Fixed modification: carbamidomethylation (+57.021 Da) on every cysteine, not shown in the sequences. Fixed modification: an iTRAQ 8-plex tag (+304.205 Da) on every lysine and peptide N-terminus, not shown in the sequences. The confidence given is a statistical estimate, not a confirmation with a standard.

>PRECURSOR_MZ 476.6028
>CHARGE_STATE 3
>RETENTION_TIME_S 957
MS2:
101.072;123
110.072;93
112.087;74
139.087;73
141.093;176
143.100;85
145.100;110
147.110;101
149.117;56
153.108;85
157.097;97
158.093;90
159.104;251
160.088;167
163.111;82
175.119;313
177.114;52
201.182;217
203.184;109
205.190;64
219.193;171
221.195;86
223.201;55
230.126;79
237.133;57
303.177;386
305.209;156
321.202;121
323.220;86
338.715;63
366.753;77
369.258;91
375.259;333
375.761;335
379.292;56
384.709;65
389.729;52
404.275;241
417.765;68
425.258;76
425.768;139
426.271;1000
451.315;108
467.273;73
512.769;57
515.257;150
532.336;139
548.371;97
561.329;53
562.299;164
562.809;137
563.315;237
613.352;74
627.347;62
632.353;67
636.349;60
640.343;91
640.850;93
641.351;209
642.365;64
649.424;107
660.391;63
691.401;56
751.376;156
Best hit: VQQPRPDGAR
Confidence: confident
Modifications: only the fixed ones; Calculated mass: 1426.7948 Da; Precursor error: -5.7 ppm; Intensity explained: 25%; Cleavages seen: 6 of 9; Observed mass: 1426.787 Da; Residues whose order the peaks leave open: P4-R5, P6-D7, G8-A9
Peak identities: 101.072 (imm. Q), 112.087 (imm. R-17), 158.093 (y1-17), 175.119 (y1), 303.177 (y3), 384.709 (y7^2+), 404.275 (b1), 512.769 (y9^2+), 515.257 (y5), 532.336 (b2), 563.315 (b7^2+), 627.347 (b9^2+), 660.391 (b3), 751.376 (y7-17)

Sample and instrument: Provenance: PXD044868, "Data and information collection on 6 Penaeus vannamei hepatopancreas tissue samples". Biological source: Penaeus vannamei. Sample conditions: material: hepatopancreas; treatment: white spot syndrome virus infection; time: 12 h post infection. The digesting enzyme was trypsin. Instrument of acquisition: Q Exactive HF.